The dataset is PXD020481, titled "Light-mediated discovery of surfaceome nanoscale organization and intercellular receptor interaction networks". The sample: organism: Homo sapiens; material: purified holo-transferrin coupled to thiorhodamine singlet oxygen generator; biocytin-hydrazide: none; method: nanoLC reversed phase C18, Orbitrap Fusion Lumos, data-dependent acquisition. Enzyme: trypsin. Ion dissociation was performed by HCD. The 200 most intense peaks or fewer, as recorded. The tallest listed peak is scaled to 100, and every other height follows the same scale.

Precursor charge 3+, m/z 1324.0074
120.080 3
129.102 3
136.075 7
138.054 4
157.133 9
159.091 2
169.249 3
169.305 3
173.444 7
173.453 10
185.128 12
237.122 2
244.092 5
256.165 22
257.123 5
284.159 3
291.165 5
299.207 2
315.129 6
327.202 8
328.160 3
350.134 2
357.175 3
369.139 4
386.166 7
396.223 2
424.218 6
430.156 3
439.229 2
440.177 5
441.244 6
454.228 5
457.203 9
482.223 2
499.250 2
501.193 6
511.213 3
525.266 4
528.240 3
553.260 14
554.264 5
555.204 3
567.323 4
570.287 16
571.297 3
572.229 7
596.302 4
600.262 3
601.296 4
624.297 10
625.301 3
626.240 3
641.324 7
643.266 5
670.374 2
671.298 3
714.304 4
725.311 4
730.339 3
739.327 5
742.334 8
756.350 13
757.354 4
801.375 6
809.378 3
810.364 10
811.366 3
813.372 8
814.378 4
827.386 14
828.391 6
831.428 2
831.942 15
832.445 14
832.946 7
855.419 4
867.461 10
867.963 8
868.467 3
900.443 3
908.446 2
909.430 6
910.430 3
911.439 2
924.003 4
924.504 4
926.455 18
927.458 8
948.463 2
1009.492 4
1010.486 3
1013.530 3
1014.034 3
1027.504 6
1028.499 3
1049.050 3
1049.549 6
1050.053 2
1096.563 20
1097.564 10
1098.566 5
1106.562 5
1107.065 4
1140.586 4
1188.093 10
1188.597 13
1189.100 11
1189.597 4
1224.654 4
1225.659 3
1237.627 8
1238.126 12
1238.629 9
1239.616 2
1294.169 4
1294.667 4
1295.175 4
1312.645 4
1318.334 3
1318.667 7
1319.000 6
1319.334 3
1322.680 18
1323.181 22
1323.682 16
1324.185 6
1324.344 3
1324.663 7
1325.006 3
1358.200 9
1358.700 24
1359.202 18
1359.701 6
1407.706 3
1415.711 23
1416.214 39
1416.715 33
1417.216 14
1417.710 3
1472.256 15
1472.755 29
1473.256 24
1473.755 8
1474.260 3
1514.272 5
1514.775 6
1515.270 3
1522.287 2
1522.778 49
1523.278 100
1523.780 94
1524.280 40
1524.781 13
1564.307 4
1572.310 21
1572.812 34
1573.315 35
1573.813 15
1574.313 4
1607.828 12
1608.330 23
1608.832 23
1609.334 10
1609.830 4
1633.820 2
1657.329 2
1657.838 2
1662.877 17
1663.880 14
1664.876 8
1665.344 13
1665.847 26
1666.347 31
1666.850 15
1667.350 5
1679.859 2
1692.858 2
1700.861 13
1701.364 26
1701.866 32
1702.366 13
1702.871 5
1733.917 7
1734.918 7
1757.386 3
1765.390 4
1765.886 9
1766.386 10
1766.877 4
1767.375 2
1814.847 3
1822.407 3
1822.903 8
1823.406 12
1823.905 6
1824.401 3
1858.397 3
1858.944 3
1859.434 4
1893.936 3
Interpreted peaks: nothing assigned
Proposed sequence: not identified
Neutral mass: 3969.000 Da